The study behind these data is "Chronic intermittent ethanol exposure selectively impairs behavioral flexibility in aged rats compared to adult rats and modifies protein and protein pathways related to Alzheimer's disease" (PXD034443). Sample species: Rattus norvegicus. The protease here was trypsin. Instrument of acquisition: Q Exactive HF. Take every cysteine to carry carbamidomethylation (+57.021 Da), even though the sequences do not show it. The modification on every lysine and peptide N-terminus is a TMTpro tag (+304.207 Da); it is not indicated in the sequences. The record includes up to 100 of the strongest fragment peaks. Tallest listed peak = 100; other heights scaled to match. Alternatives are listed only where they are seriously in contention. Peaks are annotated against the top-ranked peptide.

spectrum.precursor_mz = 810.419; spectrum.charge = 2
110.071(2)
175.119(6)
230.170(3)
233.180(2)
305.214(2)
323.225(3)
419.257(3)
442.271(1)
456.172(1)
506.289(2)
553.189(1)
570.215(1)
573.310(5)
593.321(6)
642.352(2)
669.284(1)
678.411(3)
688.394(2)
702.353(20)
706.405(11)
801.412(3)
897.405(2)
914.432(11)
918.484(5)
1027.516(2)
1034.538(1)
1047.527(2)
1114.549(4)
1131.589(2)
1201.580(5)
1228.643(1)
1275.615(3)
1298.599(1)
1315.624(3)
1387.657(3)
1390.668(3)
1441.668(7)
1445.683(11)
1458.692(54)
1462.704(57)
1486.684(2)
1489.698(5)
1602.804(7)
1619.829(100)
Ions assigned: y1+ 175.119, intact tag 305.214, b1+ 419.257, int(PDEN) 456.172, b2+ 506.289, int(PDENN) 570.215, y5+ 573.310, b3+ 593.321, int(PDENNV) 669.284, a4+ 678.411, b4-H2O+ 688.394, y6+ 702.353, b4+ 706.405, parent-H2O++ 801.412, y8-NH3+ 897.405, y8+ 914.432, b6+ 918.484, y9+ 1027.516, b7+ 1047.527, y10+ 1114.549, y11+ 1201.580, b9+ 1275.615, parent+ 1619.829
Call: NSSLPDENNVAR
Confidence: 99%
Chemical formula: C60[13C]7H111N19[15N]2O25
Theoretical neutral mass: 1618.8236 Da
Cleavages seen: 8 of 11
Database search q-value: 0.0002
Source protein: Ecotropic viral integration site 5-like (Evi5l, A0A0G2K1A4)
Protein positions: 508-519
Protein's organism: Rattus norvegicus
Order taken from the database: P5-D6, V10-A11